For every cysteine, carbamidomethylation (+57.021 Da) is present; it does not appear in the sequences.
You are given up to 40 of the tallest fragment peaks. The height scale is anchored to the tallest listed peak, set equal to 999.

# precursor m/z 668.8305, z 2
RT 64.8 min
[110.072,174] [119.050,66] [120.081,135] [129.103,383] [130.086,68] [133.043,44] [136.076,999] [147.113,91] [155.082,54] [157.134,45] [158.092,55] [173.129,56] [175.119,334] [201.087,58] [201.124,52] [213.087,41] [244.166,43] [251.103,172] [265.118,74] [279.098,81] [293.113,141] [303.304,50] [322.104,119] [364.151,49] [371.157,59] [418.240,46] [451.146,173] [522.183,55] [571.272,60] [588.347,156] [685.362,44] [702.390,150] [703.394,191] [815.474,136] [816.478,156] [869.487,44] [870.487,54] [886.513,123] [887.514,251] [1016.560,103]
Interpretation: (+43.01)-DYEALNGLKDR (good, 85%); alternatively something else (speculative, 15%)
Elemental formula: C56H89N17O21
Calculated mass: 1335.6419 Da
Precursor error: +3.4 ppm
Explained intensity: 53%
Backbone bonds with an ion: 7 of 10
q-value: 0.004
Protein match: Chitinase-like protein 4 (Chil4, Q91Z98)
Taxon: Mus musculus
Residues the ladder does not order: D1-Y2, G7-L8, K9-D10
Assigned peaks: 175.119 is y1 | 418.240 is y3 | 588.347 is y5 | 702.390 is y6 | 815.474 is y7 | 886.513 is y8 | 322.104 is b2 | 451.146 is b3 | 522.183 is b4 | 158.092 is y1-NH3 | 685.362 is y6-NH3 | 869.487 is y8-NH3 | 201.087 is internal EA | 265.118 is internal YE-CO | 293.113 is internal YE | 364.151 is internal YEA | 136.076 is imm. Y

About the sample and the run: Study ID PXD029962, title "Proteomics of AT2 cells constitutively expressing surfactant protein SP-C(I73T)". Species: Mus musculus. Conditions of this sample: strain: C57BL/6J; material: isolated lung alveolar type 2 cells; genotype: Sftpc I73T knock-in (I73T/CreERT). The sample was digested using trypsin. These are HCD spectra acquired on Q Exactive HF.